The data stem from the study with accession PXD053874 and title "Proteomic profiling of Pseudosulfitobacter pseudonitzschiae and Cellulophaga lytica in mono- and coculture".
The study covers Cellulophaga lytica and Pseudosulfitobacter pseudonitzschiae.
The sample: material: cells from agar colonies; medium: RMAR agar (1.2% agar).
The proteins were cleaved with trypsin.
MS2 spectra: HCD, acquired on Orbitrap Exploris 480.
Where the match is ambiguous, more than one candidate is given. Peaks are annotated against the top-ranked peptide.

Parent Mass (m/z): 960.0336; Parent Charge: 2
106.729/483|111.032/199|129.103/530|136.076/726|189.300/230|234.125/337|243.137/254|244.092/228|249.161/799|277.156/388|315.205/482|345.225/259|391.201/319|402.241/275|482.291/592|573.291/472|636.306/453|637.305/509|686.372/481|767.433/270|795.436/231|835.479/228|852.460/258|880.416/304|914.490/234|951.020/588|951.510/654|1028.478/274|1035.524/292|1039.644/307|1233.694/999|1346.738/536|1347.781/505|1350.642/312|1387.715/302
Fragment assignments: 315.205 is y(3) +PAK, 402.241 is y(4) +S, 1039.644 is y(10), 1233.694 is y(12) +GD[Cation:Na], 852.460 is y(16)^2+, 573.291 is b(5), 686.372 is b(6) +I, 880.416 is b(8) +GD[Cation:Na], 129.103 is y(1)-18, 951.020 is precursor-18^2+, 951.510 is precursor-17^2+
Ranking:
  SKEEVIGDIIGLLQSPAK + a sodium ion in place of a proton (+21.982 Da) (site open): 40%
Observed mass: 1918.053 Da